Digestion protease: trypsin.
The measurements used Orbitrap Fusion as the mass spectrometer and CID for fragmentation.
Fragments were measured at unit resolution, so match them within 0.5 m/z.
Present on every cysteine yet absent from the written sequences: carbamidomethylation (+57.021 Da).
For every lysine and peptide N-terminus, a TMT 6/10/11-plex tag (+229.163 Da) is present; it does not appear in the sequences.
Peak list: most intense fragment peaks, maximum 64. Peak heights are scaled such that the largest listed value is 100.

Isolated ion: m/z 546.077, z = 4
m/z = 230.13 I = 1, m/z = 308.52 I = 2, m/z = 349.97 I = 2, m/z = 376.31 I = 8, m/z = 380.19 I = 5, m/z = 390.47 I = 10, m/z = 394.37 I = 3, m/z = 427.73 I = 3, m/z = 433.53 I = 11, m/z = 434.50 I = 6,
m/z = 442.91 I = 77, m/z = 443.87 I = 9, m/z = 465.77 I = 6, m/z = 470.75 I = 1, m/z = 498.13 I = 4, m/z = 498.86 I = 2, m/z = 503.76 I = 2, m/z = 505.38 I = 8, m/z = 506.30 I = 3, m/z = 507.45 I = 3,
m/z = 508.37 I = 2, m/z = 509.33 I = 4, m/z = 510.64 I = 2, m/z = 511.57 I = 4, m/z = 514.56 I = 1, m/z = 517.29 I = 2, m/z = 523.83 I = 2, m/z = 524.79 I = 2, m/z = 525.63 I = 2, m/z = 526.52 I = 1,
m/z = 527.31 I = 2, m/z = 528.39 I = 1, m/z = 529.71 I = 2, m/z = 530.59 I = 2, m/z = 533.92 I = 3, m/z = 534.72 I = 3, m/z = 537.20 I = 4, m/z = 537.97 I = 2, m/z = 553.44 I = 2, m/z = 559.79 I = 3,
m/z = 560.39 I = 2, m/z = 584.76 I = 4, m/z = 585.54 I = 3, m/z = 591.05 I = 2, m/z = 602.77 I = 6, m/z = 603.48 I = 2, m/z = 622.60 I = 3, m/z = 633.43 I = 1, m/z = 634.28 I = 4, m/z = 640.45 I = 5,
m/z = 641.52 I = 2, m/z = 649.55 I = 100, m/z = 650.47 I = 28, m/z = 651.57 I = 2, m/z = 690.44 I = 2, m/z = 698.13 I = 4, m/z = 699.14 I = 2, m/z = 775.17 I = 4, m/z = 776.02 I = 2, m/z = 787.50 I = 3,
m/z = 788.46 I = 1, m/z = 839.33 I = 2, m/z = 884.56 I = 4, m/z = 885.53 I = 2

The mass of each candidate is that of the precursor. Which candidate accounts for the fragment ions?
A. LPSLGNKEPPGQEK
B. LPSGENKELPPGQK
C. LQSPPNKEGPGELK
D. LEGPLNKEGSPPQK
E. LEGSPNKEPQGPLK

Answer: A
Matches among the b and y ions: 17 for A, 6 for B, 2 for C, 7 for D and 4 for E.

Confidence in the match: very high, 99%
Peak assignments:
* 649.55 = b8²⁺
* 442.91 = y6²⁺
* 505.38 = y2
* 376.31 = y1
* 640.45 = b4
* 884.56 = y6
* 775.17 = b11²⁺
* 698.13 = b9²⁺
* 507.45 = y7²⁺
* 787.50 = y5
* 506.30 = y2 iso1
* 885.53 = y6 iso1
* 641.52 = b4 iso1
* 788.46 = y5 iso1